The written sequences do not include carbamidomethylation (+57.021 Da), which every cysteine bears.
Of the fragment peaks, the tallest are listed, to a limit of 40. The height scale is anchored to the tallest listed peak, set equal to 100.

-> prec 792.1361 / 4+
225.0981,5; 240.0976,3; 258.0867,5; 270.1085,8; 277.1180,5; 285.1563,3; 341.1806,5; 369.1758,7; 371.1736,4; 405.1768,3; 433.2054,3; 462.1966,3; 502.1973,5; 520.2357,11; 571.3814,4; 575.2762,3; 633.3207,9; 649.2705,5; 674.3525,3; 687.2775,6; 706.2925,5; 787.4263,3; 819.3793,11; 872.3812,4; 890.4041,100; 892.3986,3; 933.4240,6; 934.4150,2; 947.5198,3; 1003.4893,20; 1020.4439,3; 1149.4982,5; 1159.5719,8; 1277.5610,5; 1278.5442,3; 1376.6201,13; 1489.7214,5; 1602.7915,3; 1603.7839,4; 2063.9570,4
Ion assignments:
b2: 225.10
FE internal: 277.12
GLN internal: 285.16
LPC internal: 371.17
FEQ internal: 405.18
y4: 433.21
FEQG internal: 462.20
b4: 502.20
y5: 520.24
y6: 633.32
b5: 649.27
PCISND internal: 687.28
b6: 706.29
b7: 819.38
y8-H2O: 872.38
y8: 890.40
b8: 933.42
y9: 1003.49
b9: 1020.44
b10: 1149.50
y11: 1159.57
b11: 1277.56
b12: 1376.62
b13: 1489.72
b14: 1602.79
b14 13C: 1603.78
b18: 2063.96
Proposed peptides: {"SHNYFGLNSEQVIIFEQGVLPCISNDGK": "secure"}
Modifications: only the fixed ones; Bonds covered: 19 of 27; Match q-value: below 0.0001; Protein's organism: Sordaria macrospora

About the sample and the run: Biological source: Sordaria macrospora. Digestion was done with trypsin.